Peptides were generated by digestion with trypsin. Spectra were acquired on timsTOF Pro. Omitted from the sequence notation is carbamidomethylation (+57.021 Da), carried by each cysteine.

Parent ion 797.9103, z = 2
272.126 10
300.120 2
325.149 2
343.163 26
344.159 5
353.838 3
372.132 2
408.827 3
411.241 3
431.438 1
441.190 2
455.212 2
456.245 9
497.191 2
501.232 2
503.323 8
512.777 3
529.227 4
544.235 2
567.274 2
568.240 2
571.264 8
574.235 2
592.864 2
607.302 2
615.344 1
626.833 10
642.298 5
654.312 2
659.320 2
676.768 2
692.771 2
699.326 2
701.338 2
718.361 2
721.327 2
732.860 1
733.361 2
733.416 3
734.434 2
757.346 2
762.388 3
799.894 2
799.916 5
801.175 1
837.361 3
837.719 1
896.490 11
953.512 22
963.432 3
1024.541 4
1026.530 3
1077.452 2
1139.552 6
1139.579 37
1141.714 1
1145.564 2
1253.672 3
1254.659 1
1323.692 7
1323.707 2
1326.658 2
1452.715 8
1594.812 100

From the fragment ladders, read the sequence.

The neutral mass calculated from the precursor m/z 797.9103 and charge 2+ is 1593.806 Da.

y ions in order from the C-terminus, measured from water plus a proton (19.018):
y ion 503.323: +484.305 = a gap that this step does not resolve
y ion 733.416: +230.093 = possibly E + T, or M + V
y ion 896.490: +163.074 = Y
y ion 953.512: +57.022 = G
y ion 1024.541: +71.029 = A
y ion 1139.579: +115.038 = D
y ion 1323.692: +184.113 = possibly A + L/I
y ion 1452.715: +129.023 = E
Going from the last y ion to the whole peptide (MH+): 142.10 = a gap that this step does not resolve

For the b series, read from the N-terminus and start from a proton (1.007):
b ion 272.126: +271.119 = possibly D + R
b ion 343.163: +71.037 = A
b ion 456.245: +113.082 = L/I
b ion 571.264: +115.019 = D
b ion 642.298: +71.034 = A
b ion 699.326: +57.028 = G
b ion 963.432: +264.106 = possibly T + Y

Between the cleavages of b 963.432 and y 733.416, by the precursor mass: 101.03 = T
Between the cleavages of b 963.432 and y 503.323, by the precursor mass: 129.07 = E

Together the steps give [142.10]EALDAGYTE[484.305], with each open stretch written as its mass. Leu and Ile weigh the same, so both are written L.

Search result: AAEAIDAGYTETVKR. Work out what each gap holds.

Gap 142.10 -> AA (142.074)
Gap 484.305 -> TVKR (484.312)
Peptide mass: 1593.800 Da (calculated).

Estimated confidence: 0.99
Peak labels: 503.32 y4 | 733.42 y6 | 896.49 y7 | 953.51 y8 | 1024.54 y9 | 512.78 y9++ | 1139.58 y10 | 626.83 y11++ | 1323.69 y12 | 1452.72 y13 | 762.39 y14++ | 272.13 b3 | 343.16 b4 | 456.25 b5 | 571.26 b6 | 642.30 b7 | 699.33 b8 | 963.43 b10 | 615.34 y5-NH3 | 718.36 y13-NH3++ | 325.15 b4-H2O | 1594.81 p